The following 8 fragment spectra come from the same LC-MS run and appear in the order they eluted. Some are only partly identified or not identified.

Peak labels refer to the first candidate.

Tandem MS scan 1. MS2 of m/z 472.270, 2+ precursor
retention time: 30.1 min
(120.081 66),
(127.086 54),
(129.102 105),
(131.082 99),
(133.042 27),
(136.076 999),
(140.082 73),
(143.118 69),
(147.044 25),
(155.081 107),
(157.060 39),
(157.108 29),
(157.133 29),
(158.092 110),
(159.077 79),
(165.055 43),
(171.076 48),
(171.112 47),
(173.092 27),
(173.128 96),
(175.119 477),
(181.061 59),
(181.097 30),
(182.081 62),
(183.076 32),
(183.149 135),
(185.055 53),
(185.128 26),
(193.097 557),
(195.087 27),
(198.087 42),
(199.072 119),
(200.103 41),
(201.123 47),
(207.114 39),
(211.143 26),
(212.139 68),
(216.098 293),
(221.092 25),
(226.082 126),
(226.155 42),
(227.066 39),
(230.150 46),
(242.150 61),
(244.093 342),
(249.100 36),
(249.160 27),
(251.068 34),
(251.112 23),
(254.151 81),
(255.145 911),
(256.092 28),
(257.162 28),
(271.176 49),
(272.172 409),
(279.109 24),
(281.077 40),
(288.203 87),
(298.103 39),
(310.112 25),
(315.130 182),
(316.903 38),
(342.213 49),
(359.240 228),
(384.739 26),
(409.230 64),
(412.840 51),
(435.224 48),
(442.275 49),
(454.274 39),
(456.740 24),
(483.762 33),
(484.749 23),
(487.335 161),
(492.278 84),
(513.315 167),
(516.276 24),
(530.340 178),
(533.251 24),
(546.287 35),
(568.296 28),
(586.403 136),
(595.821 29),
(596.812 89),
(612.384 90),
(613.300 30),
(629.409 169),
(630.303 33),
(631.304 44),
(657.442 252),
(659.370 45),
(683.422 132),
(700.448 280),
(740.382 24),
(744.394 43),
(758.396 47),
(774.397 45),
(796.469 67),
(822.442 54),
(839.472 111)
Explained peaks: y(1)-H2O+ = 157.108; y(1)-NH3+ = 158.092; y(1)+ = 175.119; a(2)+ = 216.098; b(2)-H2O+ = 226.082; b(2)-NH3+ = 227.066; b(2)+ = 244.093; y(4)-NH3++ = 257.162; y(2)-NH3+ = 271.176; y(2)+ = 288.203; b(3)-NH3+ = 298.103; b(3)+ = 315.130; y(3)-NH3+ = 342.213; y(3)+ = 359.240; y(4)-NH3+ = 513.315; y(4)+ = 530.340; y(5)-NH3+ = 612.384; y(5)+ = 629.409; y(6)-NH3+ = 683.422; y(6)+ = 700.448
Assignment: NEAVK[+43.0058]ALR
Reliability: 0.90
Molecular formula: C39H70N14O13 | Protein match: 5'-3' exoribonuclease 1 (PTSG_06722, F2UEL5) | Residues the ladder does not order: N1-E2

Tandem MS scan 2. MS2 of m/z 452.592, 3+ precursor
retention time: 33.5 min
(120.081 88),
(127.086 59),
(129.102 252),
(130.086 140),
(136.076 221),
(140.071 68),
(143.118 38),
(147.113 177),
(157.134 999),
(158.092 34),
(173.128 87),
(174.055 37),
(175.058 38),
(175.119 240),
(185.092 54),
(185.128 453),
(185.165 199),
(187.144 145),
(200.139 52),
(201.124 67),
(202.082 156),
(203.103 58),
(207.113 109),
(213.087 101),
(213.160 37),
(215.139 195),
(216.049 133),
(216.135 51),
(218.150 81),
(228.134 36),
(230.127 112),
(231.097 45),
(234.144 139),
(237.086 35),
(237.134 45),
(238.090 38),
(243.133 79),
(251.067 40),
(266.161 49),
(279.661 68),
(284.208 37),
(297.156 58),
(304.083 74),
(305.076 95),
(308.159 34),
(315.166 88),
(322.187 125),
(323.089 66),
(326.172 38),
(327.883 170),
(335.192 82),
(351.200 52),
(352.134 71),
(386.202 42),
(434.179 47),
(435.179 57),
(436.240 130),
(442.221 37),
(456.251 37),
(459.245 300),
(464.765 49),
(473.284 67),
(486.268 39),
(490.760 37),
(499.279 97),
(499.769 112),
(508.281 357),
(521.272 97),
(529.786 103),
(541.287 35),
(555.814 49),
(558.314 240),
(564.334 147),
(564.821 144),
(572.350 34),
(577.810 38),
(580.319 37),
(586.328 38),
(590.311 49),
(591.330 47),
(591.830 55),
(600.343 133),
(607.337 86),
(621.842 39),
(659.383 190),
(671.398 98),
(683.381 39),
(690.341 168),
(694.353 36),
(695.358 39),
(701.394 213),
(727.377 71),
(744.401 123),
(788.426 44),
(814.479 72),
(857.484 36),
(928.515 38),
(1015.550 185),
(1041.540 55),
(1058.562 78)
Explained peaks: -
Assignment: no confident match

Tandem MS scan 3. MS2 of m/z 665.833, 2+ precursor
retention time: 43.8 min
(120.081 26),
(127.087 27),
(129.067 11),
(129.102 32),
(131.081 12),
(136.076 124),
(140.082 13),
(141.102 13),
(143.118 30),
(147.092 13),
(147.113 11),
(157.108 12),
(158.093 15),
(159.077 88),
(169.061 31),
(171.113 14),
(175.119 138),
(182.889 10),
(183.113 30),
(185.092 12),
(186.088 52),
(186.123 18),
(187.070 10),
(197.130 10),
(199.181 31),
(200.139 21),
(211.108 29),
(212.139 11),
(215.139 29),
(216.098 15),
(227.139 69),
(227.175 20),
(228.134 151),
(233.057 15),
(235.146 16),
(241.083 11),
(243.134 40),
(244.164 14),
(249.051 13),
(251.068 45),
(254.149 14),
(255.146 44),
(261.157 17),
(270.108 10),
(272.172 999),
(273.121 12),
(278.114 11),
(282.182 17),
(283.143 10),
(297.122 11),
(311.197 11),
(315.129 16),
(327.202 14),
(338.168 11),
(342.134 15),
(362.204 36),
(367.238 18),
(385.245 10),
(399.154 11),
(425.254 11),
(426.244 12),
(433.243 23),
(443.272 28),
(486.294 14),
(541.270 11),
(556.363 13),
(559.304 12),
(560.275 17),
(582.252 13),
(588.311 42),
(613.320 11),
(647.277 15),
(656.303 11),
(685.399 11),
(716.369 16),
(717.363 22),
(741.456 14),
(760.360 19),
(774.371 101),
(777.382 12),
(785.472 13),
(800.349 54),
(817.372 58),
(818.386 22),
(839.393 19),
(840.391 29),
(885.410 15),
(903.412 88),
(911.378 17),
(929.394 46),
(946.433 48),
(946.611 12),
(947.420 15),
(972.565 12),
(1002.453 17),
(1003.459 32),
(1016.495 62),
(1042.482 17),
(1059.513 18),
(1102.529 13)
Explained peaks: a(2)+ = 131.081; internal GL-CO = 143.118; y(1)-H2O+ = 157.108; y(1)-NH3+ = 158.093; b(2)+ = 159.077; internal EG-H2O = 169.061; internal GL = 171.113; y(1)+ = 175.119; internal EG = 187.070; internal LL-CO = 199.181; internal LE-CO = 215.139; internal LL = 227.175; internal LE = 243.134; a(3)+ = 244.164; b(3)-H2O+ = 254.149; y(2)-NH3+ = 255.146; y(2)+ = 272.172; b(4)-H2O+ = 367.238; b(4)+ = 385.245; y(4)-NH3+ = 541.270; y(5)-NH3+ = 656.303; y(6)+ = 760.360; y(7)-NH3+ = 800.349; y(7)+ = 817.372; y(8)-NH3+ = 929.394; y(8)+ = 946.433; b(10)-NH3+ = 1042.482
Assignment: TGLLEGSDK[+43.0058]DPR
Reliability: 0.85
Other contenders: something unlisted (0.15)
Molecular formula: C54H91N17O22 | Protein match: Pyruvate kinase (PTSG_00497, F2TWM6) | Residues the ladder does not order: T1-G2, S7-D10

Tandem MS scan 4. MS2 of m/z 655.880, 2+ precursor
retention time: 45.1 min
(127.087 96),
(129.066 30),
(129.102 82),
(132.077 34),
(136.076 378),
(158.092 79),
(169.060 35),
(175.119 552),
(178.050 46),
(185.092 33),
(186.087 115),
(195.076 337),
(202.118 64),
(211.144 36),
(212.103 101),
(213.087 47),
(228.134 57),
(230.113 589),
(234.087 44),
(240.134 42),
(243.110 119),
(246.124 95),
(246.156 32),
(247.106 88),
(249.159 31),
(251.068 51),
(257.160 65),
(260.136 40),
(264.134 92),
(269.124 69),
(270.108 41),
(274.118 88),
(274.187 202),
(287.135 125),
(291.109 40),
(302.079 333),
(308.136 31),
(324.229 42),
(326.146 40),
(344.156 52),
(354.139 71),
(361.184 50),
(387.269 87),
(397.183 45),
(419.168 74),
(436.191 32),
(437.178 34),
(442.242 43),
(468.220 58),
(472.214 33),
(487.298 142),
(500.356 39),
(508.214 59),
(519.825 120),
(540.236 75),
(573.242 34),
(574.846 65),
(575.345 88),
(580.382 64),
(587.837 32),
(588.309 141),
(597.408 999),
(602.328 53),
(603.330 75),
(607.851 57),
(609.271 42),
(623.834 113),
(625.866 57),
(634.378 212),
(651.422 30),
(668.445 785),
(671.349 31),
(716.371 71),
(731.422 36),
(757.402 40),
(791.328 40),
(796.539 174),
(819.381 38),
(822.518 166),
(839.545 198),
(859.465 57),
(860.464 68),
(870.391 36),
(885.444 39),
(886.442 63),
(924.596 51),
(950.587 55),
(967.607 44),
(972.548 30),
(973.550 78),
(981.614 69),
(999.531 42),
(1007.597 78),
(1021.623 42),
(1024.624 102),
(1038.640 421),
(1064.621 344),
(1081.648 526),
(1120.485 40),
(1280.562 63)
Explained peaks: y(1)-NH3+ = 158.092; y(1)+ = 175.119; internal QG = 186.087; a(2)+ = 202.118; internal PL = 211.144; b(2)-H2O+ = 212.103; b(2)-NH3+ = 213.087; b(2)+ = 230.113; internal QGG = 243.110; y(2)-NH3+ = 257.160; b(3)-H2O+ = 269.124; b(3)-NH3+ = 270.108; y(2)+ = 274.187; b(3)+ = 287.135; internal PLI = 324.229; b(4)-H2O+ = 326.146; b(4)+ = 344.156; y(3)+ = 387.269; b(5)+ = 472.214; y(4)+ = 500.356; y(5)-NH3+ = 580.382; y(5)+ = 597.408; y(6)-NH3+ = 651.422; y(6)+ = 668.445; y(7)-NH3+ = 822.518; y(7)+ = 839.545; y(8)+ = 967.607; y(9)-NH3+ = 1007.597; y(9)+ = 1024.624; y(10)-NH3+ = 1064.621; y(10)+ = 1081.648
Assignment: TQGGQK[+43.0058]APLIVR
Reliability: 0.90
Molecular formula: C56H99N19O17 | Protein match: 3-methyl-2-oxobutanoate dehydrogenase (2-methylpropanoyl-transferring) (GCM10007049_32860, A0A918QAA8) | Residues the ladder does not order: T1-Q2

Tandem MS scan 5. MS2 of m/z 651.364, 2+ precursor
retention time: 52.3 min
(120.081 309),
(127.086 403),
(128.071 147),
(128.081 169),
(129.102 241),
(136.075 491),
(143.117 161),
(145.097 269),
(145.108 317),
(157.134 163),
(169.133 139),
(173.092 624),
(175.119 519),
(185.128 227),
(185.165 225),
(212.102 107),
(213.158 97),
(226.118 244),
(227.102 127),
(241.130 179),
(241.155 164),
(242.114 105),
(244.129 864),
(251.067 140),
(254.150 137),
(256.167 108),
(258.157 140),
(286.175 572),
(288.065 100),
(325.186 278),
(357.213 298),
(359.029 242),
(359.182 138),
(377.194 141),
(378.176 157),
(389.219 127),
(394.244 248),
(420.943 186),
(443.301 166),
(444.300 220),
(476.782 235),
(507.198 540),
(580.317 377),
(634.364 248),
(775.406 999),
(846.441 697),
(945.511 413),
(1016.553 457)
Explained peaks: a(2)+ = 145.097; b(2)+ = 173.092; y(1)+ = 175.119; internal AIA = 256.167; b(3)+ = 286.175; b(4)+ = 357.213; y(2)-H2O+ = 359.182; y(2)+ = 377.194; y(6)+ = 775.406; y(7)+ = 846.441; y(8)+ = 945.511; y(9)+ = 1016.553
Assignment: TAIAVAPVTTW[+15.9949]R
Reliability: 0.75
Other contenders: something unlisted (0.25)

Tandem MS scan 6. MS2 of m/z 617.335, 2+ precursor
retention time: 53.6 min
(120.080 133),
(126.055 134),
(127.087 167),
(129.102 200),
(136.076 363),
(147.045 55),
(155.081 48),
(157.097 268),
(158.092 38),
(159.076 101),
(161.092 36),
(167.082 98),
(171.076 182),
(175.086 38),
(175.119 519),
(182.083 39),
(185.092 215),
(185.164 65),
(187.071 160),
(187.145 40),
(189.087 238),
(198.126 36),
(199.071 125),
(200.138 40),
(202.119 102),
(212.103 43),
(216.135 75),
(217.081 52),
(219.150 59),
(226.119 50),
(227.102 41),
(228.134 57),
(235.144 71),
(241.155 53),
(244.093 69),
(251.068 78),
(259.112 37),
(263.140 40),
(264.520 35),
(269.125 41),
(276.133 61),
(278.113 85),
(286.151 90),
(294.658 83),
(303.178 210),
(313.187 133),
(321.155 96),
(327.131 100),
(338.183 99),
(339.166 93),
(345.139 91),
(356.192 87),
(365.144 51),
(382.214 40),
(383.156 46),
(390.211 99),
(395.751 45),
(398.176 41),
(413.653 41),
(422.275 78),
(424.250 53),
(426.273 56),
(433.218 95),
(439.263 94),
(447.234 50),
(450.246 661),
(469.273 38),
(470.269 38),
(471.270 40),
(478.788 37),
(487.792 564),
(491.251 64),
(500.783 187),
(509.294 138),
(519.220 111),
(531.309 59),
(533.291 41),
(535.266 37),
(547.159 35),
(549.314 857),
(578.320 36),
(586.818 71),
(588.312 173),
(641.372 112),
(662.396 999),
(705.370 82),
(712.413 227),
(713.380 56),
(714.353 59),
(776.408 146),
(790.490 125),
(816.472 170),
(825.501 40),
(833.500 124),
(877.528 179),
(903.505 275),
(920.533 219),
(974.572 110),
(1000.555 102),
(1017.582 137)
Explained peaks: -
Assignment: unidentified

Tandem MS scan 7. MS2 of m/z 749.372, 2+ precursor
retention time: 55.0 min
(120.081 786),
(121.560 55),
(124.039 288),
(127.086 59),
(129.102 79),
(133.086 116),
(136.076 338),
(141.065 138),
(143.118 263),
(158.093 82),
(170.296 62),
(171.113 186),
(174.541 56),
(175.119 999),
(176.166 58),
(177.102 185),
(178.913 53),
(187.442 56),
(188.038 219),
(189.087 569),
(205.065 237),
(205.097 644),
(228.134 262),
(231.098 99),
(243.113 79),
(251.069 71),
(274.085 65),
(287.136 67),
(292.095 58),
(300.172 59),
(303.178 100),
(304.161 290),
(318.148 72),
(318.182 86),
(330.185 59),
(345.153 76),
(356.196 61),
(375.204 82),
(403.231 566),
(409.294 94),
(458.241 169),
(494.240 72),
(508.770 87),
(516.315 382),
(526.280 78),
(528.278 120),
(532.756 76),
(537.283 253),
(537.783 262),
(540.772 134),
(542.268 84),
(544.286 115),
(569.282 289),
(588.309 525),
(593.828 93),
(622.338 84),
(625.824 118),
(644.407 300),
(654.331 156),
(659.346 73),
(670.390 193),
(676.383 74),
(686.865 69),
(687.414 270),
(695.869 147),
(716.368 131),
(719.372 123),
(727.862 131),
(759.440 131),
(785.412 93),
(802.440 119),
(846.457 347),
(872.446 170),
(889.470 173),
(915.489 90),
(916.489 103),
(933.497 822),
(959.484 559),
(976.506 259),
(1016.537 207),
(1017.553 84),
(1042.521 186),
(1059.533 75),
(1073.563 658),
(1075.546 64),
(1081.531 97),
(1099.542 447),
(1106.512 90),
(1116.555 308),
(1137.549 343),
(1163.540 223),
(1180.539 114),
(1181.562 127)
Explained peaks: -
Assignment: none found

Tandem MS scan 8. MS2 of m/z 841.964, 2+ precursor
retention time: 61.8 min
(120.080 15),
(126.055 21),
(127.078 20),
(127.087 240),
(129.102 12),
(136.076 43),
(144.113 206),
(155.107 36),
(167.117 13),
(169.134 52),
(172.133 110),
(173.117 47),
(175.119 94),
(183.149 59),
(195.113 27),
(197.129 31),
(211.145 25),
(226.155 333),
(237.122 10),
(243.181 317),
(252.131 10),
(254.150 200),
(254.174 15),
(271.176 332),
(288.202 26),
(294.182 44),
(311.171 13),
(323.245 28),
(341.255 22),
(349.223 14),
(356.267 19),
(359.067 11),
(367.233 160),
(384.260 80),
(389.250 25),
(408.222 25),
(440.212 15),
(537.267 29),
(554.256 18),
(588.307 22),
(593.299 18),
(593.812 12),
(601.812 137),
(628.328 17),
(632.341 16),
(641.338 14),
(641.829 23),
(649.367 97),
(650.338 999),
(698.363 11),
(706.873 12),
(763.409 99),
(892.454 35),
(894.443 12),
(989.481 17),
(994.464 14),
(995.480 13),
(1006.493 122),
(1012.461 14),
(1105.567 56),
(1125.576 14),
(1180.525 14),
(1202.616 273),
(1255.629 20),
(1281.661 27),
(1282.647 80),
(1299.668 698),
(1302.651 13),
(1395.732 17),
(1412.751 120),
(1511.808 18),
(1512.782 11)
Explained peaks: imm. Y = 136.076; a(1)+ = 144.113; internal PP-CO = 167.117; internal PV-CO = 169.134; y(1)+ = 175.119; internal LP-CO = 183.149; internal PP = 195.113; internal PV = 197.129; internal LP = 211.145; a(2)+ = 243.181; b(2)-NH3+ = 254.150; b(2)+ = 271.176; y(2)+ = 288.202; internal PPV = 294.182; internal PVN = 311.171; a(3)+ = 356.267; b(3)-NH3+ = 367.233; b(3)+ = 384.260; y(3)+ = 389.250; internal PPVN = 408.222; internal PVNE = 440.212; internal PPVNE = 537.267; internal PVNEN = 554.256; y(10)-NH3++ = 593.299; y(10)++ = 601.812; y(5)-NH3+ = 632.341; y(11)-H2O++ = 641.338; y(11)-NH3++ = 641.829; y(5)+ = 649.367; y(11)++ = 650.338; b(12)++ = 698.363; y(12)++ = 706.873; y(6)+ = 763.409; y(7)+ = 892.454; y(8)+ = 1006.493; y(9)+ = 1105.567; y(10)+ = 1202.616; y(11)-H2O+ = 1281.661; y(11)-NH3+ = 1282.647; y(11)+ = 1299.668; b(12)+ = 1395.732; y(12)+ = 1412.751; y(13)+ = 1511.808
Assignment: K[+43.0058]VLPPVNENPYTIR
Reliability: 0.85
Other contenders: something unlisted (0.15)
Molecular formula: C76H123N21O22 | Protein match: Polyribonucleotide nucleotidyltransferase (pnp, A0A918UKU3) | Residues the ladder does not order: P10-Y11

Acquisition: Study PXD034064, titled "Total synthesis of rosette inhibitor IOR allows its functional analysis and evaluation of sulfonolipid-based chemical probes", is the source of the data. The study examines the function and protein binding partners of the bacterial sulfonolipid IOR-1A, an inhibitor of rosette formation in the choanoflagellate Salpingoeca rosetta. Synthetic photoaffinity IOR probes were applied to live cells or lysates of S. rosetta and of the bacteria Algoriphagus machipongonensis and Echinicola pacifica. After UV crosslinking, probe-bound proteins were enriched and identified by chemical proteomics. Digest: trypsin.